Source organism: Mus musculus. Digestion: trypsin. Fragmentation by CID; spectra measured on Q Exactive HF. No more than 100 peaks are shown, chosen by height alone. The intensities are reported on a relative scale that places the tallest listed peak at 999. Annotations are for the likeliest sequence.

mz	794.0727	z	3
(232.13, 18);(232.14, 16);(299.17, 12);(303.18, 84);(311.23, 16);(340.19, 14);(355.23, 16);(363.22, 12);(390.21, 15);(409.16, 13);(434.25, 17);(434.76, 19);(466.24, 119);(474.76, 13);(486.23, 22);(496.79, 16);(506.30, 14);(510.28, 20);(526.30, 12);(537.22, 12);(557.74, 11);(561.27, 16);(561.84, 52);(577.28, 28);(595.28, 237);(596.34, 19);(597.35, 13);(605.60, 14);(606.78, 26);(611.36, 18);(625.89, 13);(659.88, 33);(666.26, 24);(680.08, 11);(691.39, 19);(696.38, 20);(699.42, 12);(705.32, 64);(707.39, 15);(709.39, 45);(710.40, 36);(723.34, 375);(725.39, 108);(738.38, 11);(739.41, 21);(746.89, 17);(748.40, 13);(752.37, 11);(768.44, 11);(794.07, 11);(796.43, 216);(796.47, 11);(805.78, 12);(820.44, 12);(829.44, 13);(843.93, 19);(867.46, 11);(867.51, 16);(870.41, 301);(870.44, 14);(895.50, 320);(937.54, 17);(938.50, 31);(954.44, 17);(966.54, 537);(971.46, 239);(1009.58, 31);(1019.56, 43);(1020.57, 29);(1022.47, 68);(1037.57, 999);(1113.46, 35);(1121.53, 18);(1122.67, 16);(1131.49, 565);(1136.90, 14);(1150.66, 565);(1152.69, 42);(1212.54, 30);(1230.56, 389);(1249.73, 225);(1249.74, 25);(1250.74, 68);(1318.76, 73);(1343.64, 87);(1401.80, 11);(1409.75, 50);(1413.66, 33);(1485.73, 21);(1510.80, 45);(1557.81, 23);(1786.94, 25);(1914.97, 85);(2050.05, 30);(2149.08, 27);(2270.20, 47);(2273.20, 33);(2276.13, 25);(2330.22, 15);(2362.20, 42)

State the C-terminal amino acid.
That is arginine (R).

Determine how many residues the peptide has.
It has 21 residues.

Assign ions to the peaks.
232.14 y2; 303.18 y3; 466.24 y4; 595.28 y5; 723.34 y6; 870.41 y7; 971.46 y8; 486.23 y8 2+; 1131.49 y9; 1230.56 y10; 1343.64 y11; 1485.73 y13; 299.17 b5 2+; 725.39 b6; 796.43 b7; 895.50 b8; 966.54 b9; 1037.57 b10; 1150.66 b11; 1249.73 b12; 1409.75 b13; 1510.80 b14; 829.44 b15 2+; 1914.97 b17; 2149.08 b19; 954.44 y8-NH3; 557.74 y9-NH3 2+; 606.78 y10-H2O 2+; 707.39 b6-H2O; 390.21 b7-NH3 2+; 474.76 b9-H2O 2+; 1019.56 b10-H2O; 510.28 b10-H2O 2+; 696.38 b13-H2O 2+; 820.44 b15-H2O 2+; 768.44 a7; 867.51 a8; 1009.58 a10; 794.07 parent 3+; 340.19 internal PLE; 537.22 internal C[Carbamidomethyl]TFQ; 1020.57 b10-H2O 13C

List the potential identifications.
TRPLEQAVAAIVC[Carbamidomethyl]TFQEYAGR, high, 99%

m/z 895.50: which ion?
m/z 895.50 = b8; the first 8 residues (TRPLEQAV), charge 1+.